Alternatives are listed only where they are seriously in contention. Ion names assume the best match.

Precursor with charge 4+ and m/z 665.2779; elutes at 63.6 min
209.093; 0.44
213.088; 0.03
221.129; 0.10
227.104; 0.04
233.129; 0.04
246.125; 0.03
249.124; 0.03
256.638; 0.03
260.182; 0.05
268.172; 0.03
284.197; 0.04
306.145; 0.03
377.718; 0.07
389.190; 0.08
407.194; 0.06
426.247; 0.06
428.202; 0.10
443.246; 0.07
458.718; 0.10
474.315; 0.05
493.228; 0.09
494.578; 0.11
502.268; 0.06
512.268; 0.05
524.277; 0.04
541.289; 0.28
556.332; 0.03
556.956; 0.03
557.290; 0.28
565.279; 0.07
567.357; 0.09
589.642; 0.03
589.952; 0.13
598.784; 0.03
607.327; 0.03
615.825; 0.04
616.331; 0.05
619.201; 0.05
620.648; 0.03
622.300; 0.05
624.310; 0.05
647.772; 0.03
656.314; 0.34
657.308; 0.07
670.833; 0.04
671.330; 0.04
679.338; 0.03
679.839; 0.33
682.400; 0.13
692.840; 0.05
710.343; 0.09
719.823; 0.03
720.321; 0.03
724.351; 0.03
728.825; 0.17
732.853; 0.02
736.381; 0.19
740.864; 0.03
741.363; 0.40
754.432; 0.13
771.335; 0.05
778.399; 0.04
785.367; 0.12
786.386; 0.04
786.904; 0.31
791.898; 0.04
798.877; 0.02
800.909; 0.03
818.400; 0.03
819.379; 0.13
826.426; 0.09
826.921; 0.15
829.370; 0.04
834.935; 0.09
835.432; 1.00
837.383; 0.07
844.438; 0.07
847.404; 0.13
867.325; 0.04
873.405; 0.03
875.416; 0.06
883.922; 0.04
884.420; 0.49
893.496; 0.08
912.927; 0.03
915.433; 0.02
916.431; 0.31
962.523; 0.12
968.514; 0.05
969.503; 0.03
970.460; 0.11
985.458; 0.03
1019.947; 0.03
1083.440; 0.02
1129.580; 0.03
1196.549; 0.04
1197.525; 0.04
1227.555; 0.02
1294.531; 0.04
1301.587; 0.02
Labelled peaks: 524.277 y4, 710.343 y6, 873.405 y7, 970.460 y8, 624.310 y10 2+, 692.840 y11 2+, 741.363 y12 2+, 494.578 y12 3+, 798.877 y13 2+, 847.404 y14 2+, 1019.947 y17 2+, 249.124 b2, 306.145 b3, 428.202 y7-H2O 2+, 732.853 y12-NH3 2+, 867.325 b8-H3PO4, 1083.440 b19-H3PO4 2+, 221.129 a2
First choice: FTGS(ph)FDDDPDPHR(+6)DPYGEEVDR(+6) (prob. 95%)
Mods: phosphorylation on S4, a heavy SILAC label on R13 and a heavy SILAC label on R22; Formula: C98[13C]12H153N30O45P; Mass error: +3.0 ppm; Cleavages seen: 12 of 21; Organism: Homo sapiens; Observed mass: 2657.082 Da; Residues the ladder does not order: F1-T2, S4-F5, R13-D14, G17-E18, E19-R22

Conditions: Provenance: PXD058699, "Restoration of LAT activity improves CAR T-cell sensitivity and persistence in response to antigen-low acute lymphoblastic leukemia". Sample origin: Homo sapiens. Sample details: strain: Jurkat (CD22BBz CAR clone) co-incubated with NALM6; material: cells; time: 15 min co-incubation; extract: phosphopeptides (TiO2 and Fe-NTA enrichment); fraction: high pH fraction 11. Digestion of the proteins employed trypsin. MS instrument: Q Exactive HF-X | fragmentation: HCD.